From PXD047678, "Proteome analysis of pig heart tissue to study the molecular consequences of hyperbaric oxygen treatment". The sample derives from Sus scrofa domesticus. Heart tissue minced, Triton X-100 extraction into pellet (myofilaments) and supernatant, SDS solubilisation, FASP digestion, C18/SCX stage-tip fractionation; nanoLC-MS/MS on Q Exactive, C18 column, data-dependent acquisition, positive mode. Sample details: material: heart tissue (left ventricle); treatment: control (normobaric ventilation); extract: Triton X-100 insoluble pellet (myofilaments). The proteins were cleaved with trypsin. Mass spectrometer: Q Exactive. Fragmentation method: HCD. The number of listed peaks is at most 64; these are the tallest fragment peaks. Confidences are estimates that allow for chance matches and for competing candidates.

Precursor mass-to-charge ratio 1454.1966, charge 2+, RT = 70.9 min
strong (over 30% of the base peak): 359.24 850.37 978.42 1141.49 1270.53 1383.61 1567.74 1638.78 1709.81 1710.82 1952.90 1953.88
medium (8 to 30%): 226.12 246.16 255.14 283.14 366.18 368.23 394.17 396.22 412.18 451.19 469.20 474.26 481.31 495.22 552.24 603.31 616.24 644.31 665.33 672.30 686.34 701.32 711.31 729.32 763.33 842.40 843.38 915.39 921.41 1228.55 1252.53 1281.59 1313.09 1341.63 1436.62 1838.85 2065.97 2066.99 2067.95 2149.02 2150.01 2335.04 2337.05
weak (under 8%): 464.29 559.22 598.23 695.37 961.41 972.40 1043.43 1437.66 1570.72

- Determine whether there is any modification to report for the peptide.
  Yes, this peptide has oxidation on M9 and carbamidomethylation on C23.

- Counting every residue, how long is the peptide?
  28 amino acid residues.

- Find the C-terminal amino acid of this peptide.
  Arginine, R.

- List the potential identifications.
  IIGPGAGEM[Oxidation]INEAALALEYGASC[Carbamidomethyl]EDIAR (confidence 90%); IIGP[Oxidation]GAGEMINEAALALEYGASC[Carbamidomethyl]EDIAR (confidence 5%)
The fragments leave the site open.

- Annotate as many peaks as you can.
  226.12 is internal-PGA, 246.16 is y(2), 283.14 is internal-GPGA, 359.24 is y(3), 412.18 is internal-PGAGE, 474.26 is y(4), 559.22 is internal-PGAGEM[Oxidation], 603.31 is y(5), 695.37 is b(8), 763.33 is y(6), 842.40 is b(9), 850.37 is y(7), 921.41 is y(8), 978.42 is y(9), 1141.49 is y(10), 1252.53 is y(11)-H2O, 1270.53 is y(11), 1383.61 is y(12), 1567.74 is y(14), 1638.78 is y(15), 1709.81 is y(16), 1710.82 is y(16) isotope, 1838.85 is y(17), 1952.90 is y(18), 2065.97 is y(19), 2066.99 is y(19) isotope, 2149.02 is y(20)-CH4SO, 2150.01 is y(20)-CH4SO isotope

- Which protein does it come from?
  Dihydrolipoyl dehydrogenase, mitochondrial (DLD, P09623), residues 455 to 482 (other genes whose proteins hold it: 3).

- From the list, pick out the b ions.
  b8 and b9.

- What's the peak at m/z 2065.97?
  The identity of the m/z 2065.97 peak is y(19): the last 19 residues (INEAALALEYGASCEDIAR), charge 1+.